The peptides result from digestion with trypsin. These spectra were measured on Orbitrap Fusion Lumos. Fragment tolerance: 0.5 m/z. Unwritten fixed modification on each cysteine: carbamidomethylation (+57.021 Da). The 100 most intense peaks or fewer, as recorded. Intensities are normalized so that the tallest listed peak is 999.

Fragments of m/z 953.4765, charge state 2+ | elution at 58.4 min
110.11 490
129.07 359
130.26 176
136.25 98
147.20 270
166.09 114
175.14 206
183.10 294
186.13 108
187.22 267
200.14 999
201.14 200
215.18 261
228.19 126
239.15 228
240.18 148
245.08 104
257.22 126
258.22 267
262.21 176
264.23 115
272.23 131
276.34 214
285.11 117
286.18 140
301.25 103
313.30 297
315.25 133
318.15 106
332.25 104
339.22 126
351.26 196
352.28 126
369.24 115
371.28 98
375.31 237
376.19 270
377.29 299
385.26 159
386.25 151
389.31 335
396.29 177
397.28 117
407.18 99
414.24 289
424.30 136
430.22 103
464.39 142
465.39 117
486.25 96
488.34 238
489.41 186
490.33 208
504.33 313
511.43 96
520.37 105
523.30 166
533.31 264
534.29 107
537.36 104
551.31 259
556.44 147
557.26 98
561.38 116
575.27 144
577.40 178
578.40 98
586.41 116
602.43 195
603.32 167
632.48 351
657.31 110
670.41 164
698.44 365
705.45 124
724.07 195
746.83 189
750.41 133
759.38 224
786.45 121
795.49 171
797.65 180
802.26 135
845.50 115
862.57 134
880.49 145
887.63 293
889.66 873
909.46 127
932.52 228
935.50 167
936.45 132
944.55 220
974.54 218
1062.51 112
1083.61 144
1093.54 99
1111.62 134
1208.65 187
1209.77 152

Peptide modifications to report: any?
No, none.

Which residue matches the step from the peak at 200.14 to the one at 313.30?
It works out to 113.16, which fits leucine or isoleucine (L/I) (residue mass 113.08).

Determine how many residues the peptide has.
Length: 15 residues.

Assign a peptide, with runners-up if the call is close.
AQITHFFEHYKDLEK - 99%

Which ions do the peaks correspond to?
mz,ion
200.14,b2
110.11,immonium H
698.44,b6
129.07,y1-H2O
632.48,y5
389.31,y3
504.33,y4
313.30,b3
183.10,b2-NH3
414.24,b4
147.20,y1
258.22,y2-H2O
533.31,b5-H2O
551.31,b5
932.52,y7
944.55,parent-H2O^2
974.54,b8
276.34,y2
1208.65,y9
797.65,y12^2
396.29,b4-H2O
795.49,y6
670.41,a6
1209.77,y9+i
1111.62,b9
845.50,b7
1093.54,b9-H2O
136.25,immonium Y
371.28,y3-H2O